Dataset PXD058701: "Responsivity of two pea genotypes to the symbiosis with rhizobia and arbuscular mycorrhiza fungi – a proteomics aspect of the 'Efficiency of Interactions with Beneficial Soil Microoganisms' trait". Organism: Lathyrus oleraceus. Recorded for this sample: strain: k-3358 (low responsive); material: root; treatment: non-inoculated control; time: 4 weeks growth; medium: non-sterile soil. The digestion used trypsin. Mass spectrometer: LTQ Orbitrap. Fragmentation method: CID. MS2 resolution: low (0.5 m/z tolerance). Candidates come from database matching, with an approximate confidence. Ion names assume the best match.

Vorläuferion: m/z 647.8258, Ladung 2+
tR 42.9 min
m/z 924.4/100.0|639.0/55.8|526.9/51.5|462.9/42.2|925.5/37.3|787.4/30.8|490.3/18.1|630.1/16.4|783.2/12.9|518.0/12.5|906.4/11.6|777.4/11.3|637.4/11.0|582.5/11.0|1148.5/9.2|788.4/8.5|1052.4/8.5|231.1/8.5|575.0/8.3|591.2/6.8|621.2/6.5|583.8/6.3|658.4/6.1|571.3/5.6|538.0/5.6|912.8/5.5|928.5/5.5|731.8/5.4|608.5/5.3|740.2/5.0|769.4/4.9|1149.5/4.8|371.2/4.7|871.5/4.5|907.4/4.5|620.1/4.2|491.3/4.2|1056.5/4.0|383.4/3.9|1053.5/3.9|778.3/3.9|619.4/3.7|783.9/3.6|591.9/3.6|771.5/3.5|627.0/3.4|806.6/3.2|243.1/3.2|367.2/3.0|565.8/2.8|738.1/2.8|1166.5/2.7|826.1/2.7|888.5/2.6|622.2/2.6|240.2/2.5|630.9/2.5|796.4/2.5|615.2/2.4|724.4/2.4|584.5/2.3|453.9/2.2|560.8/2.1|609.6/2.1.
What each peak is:
y8 924.4
parent-H2O++ 639.0
y9++ 526.9
y8++ 462.9
y8 iso1 925.5
y7 787.4
b4-H2O 490.3
y9-H2O++ 518.0
y8-H2O 906.4
b5 637.4
y10-H2O++ 582.5
b10 1148.5
y7 iso1 788.4
y9 1052.4
b10++ 575.0
y6 658.4
y5 571.3
b8 928.5
y7-H2O 769.4
b10 iso1 1149.5
b3 371.2
y9 iso1 1053.5
b5-H2O 619.4
b2 243.1
y3 367.2
b6 724.4
Interpretation: IEKHESGFGYK
Certainty: secure
Chemical formula: C59H87N15O18
Calculated mass: 1293.6354 Da
Share of listed intensity explained: 72%
Backbone bonds with an ion: 7 of 10
Neutral mass: 1293.637 Da
Order not fixed by the main ion series: I1-E2, G7-F8, G9-Y10